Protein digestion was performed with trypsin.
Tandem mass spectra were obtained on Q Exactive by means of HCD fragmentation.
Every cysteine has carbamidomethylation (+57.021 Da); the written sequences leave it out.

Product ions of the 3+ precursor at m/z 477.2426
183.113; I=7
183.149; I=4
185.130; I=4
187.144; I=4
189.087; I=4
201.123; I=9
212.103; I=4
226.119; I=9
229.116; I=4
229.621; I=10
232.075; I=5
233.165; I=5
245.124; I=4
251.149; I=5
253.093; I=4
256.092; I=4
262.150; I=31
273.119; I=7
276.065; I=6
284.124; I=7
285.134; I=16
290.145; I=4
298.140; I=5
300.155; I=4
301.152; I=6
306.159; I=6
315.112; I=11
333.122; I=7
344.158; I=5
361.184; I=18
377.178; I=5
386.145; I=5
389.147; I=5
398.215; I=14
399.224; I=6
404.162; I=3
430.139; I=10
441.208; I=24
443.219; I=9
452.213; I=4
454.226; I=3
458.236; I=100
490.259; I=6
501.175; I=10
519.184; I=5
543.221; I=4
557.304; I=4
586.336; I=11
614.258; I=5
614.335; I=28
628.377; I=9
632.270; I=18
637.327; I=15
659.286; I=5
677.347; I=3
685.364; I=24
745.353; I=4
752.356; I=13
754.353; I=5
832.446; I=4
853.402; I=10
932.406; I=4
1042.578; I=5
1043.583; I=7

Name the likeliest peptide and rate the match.
* LDCATAIAGVPADR (very high, 99%)

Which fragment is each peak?
185.130 = int AI, 201.123 = a(2), 229.116 = b(2), 229.621 = y(4)²⁺, 232.075 = int CA, 273.119 = y(2)-NH3, 276.065 = int DC, 284.124 = int PAD, 290.145 = y(2), 315.112 = int CAT-H2O, 333.122 = int CAT, 344.158 = y(3)-NH3, 361.184 = y(3), 389.147 = b(3), 404.162 = int CATA, 441.208 = y(4)-NH3, 458.236 = y(4), 543.221 = b(5)-H2O, 557.304 = y(5), 614.258 = b(6)-H2O, 632.270 = b(6), 685.364 = y(7), 745.353 = b(7)

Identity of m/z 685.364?
The peak at m/z 685.364 is y(7): the last 7 residues (AGVPADR), charge 1+.